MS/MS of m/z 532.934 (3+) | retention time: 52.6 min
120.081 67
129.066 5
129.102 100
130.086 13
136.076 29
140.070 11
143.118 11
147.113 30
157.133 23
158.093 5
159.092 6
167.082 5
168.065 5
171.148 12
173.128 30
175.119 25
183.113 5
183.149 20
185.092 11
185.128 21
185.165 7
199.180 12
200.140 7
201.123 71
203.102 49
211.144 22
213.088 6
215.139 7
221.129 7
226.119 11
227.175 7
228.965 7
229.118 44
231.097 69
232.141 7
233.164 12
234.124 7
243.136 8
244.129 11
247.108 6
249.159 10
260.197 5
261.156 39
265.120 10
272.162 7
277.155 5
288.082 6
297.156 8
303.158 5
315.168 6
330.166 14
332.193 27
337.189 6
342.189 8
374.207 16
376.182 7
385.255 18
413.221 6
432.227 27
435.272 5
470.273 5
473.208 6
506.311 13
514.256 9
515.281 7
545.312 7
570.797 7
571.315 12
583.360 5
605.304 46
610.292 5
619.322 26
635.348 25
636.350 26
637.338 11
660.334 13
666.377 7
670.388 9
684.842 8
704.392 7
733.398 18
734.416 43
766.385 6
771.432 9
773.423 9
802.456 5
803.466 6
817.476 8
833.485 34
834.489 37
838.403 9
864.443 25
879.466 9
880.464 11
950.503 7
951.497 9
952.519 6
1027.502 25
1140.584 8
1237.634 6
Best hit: VEMPLYMKPFEGR
Match probability: 99%
Modifications: none | Elemental formula: C73H113N17O19S2 | Calculated mass: 1595.7840 Da | Cleavages seen: 9 of 12 | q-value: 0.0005 | Residues the ladder does not order: V1-E2, P9-E11
Assigned peaks:
mz,ion
201.12,a2
120.08,imm(F)
605.30,y5
229.12,b2
136.08,imm(Y)
619.32,y10^2+
175.12,y1
864.44,y7
1027.50,y8
733.40,y6
374.21,internal PLY
514.26,y8^2+
684.84,y11^2+
1140.58,y9
232.14,y2
570.80,y9^2+
413.22,y10^3+
1237.63,y10
303.16,y5^2+
610.29,b10-NH3^2+
158.09,y1-NH3

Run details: Sample conditions: organism: Metallosphaera javensis and Candidatus Micrarchaeota ARM-1; material: whole cells; treatment: co-culture with symbiont ARM-1. Protein cleavage by trypsin. Acquisition details: instrument Orbitrap Exploris 480, fragmentation HCD.